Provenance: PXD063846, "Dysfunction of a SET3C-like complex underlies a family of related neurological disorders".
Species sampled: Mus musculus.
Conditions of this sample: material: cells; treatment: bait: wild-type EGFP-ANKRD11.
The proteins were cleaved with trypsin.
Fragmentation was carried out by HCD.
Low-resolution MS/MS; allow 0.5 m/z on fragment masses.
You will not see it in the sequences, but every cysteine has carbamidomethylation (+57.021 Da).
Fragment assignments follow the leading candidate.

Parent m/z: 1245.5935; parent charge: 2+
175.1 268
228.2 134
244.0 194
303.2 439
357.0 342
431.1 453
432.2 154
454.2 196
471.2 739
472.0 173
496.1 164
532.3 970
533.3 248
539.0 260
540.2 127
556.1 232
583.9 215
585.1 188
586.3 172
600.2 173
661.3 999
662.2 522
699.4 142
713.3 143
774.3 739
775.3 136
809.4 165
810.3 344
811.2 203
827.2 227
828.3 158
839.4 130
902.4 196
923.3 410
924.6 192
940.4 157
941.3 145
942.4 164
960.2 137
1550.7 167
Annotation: 175.1: y1, 228.2: b2, 303.2: y2, 431.1: y3, 432.2: y3+i, 454.2: b4-NH3, 471.2: b4, 472.0: b4+i, 532.3: y4, 533.3: y4+i, 661.3: y5, 662.2: y5+i, 699.4: b6, 774.3: y6, 775.3: y6+i, 809.4: b7-H2O, 810.3: b7-NH3, 811.2: b7-NH3+i, 827.2: b7, 902.4: y7, 923.3: b8-NH3, 940.4: b8, 1550.7: y12
Assignment: INNEIDQLMNQM[+15.9949]QQIETQQR
Est. probability: 80%
Also possible: INNEIDQLM[+15.9949]NQMQQIETQQR [15%]
Too few site-determining ions to place the modification firmly.
Source protein: Structural maintenance of chromosomes protein 3 (Smc3, Q9CW03); Position in protein: 707-726